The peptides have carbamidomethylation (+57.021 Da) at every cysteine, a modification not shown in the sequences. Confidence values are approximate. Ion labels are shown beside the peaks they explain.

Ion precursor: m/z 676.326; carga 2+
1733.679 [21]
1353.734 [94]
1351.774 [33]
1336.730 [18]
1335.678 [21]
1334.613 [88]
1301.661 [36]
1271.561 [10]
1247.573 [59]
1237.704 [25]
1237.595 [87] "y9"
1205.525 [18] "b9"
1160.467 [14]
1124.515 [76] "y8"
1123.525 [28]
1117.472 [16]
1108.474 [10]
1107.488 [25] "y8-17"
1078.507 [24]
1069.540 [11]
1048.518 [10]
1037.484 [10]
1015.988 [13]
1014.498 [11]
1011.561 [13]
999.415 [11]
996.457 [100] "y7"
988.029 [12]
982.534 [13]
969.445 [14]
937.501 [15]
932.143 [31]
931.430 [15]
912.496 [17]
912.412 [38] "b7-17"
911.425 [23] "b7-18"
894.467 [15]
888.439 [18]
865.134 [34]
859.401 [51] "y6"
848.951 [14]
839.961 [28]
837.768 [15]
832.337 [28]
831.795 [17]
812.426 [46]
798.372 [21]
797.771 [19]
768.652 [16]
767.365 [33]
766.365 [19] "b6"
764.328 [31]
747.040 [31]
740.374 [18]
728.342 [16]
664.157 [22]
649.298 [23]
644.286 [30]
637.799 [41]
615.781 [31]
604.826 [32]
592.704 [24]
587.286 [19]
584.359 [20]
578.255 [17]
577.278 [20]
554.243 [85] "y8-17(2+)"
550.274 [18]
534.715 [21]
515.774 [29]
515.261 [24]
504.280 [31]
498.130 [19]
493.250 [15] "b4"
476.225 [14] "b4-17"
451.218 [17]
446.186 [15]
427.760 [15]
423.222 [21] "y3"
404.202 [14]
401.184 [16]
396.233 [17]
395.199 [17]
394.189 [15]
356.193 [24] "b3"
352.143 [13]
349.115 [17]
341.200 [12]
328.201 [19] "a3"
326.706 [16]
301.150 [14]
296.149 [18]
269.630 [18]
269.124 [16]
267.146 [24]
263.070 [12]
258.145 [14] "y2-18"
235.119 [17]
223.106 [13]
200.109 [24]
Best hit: NLQHWSYFEK
Confidence: 99%
Could also be: nothing close
Elemental formula: C64H86N16O17
Theoretical neutral mass: 1350.6357 Da
Matched intensity: 25%
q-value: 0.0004
Protein: ADP-ribosylhydrolase ARH1 (Adprh, P54923)
Cleavage: one end was not made by the enzyme

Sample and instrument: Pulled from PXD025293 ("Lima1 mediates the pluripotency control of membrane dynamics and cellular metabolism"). The sample derives from Mus musculus. Sample conditions: treatment: proximity-dependent biotinylation of Lima1 interactors; extract: anti-biotin antibody enrichment of biotinylated peptides. Protease: trypsin. The data come from timsTOF Pro. Fragment m/z values are singly charged equivalents where a charge could be assigned, and as recorded otherwise.